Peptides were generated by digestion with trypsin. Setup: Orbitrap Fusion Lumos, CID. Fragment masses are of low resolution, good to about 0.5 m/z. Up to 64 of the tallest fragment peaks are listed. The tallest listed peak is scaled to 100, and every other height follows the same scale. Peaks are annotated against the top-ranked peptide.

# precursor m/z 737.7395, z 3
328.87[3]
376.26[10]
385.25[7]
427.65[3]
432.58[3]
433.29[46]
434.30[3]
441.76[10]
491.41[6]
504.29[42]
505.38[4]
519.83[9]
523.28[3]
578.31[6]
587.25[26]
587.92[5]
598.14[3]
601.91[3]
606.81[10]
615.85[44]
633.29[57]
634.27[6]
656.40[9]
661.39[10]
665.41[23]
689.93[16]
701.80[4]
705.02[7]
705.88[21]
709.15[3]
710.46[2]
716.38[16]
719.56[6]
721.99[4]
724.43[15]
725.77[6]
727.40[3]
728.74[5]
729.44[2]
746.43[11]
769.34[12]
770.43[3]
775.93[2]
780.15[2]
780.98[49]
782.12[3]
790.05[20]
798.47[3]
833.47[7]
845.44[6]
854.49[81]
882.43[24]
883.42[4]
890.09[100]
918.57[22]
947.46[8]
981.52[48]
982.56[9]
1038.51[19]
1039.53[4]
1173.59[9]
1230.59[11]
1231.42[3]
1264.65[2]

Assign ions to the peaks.
y1+: 376.26
b5++: 385.25
y2+: 433.29
y2+ M+1: 434.30
b6++: 441.76
b7++: 491.41
y3+: 504.29
y3+ M+1: 505.38
b8++: 519.83
b3-H2O+: 523.28
y10-H2O++: 578.31
y10++: 587.25
y11-H2O++: 606.81
y11++: 615.85
y4+: 633.29
y4+ M+1: 634.27
b4+ or y12-H2O++: 656.40
b11++: 661.39
y12++: 665.41
b12++: 689.93
y13++: 721.99
b13-H2O++: 724.43
y5-NH3+: 729.44
y5+: 746.43
b5+: 769.34
b5+ M+1: 770.43
b14-H2O++: 780.98
b14++: 790.05
y6+: 833.47
b15-H2O++: 845.44
b15++: 854.49
b6+: 882.43
b6+ M+1: 883.42
b16++: 890.09
b17++: 918.57
y8+: 947.46
b7+: 981.52
b7+ M+1: 982.56
b8+: 1038.51
b8+ M+1: 1039.53
y10+: 1173.59
y11+: 1230.59
y11+ M+1: 1231.42
b10+: 1264.65

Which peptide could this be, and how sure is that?
(tmt)-HSSDIIVGPEGGSLEAGK(tmt)
Probability correct: 0.99
Close rivals: none found

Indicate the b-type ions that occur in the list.
b5, b6, b7, b8, b10, b11, b12, b14, b15, b16 and b17.

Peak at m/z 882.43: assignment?
Ion: b6+. m/z: 882.43. Corresponds to the first 6 residues (HSSDII), charge 1+.

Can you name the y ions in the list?
y1, y2, y3, y4, y5, y6, y8, y10, y11, y12 and y13.

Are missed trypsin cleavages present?
Missed cleavages: none.